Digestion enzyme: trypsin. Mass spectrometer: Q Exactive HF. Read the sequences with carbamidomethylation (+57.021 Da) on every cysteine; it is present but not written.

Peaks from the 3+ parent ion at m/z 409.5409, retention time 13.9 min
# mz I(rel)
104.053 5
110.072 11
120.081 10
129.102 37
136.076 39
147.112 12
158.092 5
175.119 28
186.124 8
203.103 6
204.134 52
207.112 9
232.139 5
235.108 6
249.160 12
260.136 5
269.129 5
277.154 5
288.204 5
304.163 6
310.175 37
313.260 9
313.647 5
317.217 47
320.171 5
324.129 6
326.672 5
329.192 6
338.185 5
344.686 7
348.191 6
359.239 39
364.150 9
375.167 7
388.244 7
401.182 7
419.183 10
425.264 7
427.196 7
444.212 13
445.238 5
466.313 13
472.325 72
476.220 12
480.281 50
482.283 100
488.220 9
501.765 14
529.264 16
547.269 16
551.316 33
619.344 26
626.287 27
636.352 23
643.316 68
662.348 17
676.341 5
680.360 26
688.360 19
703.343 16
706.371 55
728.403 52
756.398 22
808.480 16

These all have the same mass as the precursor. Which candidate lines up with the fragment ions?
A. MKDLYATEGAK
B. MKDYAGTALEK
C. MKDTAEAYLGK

Candidate C.

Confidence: 0.99
Annotated peaks: 104.053 (immonium M), 129.102 (y1-H2O), 136.076 (immonium Y), 147.112 (y1), 186.124 (y2-H2O), 204.134 (y2), 317.217 (y3), 348.191 (internal AYL), 364.150 (internal EAY), 375.167 (b3), 476.220 (b4), 480.281 (y4), 551.316 (y5), 662.348 (y6-H2O), 680.360 (y6)
Apparently also in the isolation window: KREDNIIALR (3+), giving 175.119 (y1), 288.204 (y2), 359.239 (y3), 472.325 (y4), 643.316 (b5), 756.398 (b6)